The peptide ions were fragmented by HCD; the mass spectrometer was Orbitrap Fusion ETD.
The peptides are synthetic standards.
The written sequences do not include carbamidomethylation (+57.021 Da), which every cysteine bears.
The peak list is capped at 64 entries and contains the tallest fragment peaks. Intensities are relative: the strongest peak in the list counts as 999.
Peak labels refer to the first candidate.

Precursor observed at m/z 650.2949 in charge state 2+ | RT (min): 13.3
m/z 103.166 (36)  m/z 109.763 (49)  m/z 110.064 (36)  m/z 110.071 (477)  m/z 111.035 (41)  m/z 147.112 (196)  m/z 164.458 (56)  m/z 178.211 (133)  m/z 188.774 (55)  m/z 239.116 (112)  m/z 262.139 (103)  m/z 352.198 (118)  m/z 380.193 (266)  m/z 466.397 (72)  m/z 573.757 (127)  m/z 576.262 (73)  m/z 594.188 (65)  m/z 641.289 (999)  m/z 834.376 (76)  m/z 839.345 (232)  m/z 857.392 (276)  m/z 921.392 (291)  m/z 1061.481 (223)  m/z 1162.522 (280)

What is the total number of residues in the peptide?
Its length is 11 residues.

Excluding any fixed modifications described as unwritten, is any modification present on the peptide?
No reportable modification.

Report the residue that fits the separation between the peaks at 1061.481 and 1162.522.
Peak-to-peak difference 101.041; matches threonine (T), residue mass 101.048.

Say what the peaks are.
147.11 → y1
262.14 → y2
576.26 → y5
1061.48 → y9
1162.52 → y10
239.12 → b2
839.35 → b7
641.29 → precursor-H2O 2+
110.07 → immonium H

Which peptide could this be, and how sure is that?
HTENELDQADK
Confidence in the match: 0.99

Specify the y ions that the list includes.
y1, y2, y5, y9 and y10.

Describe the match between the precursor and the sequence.
theoretical_mz=650.2942; error=+1.1 ppm.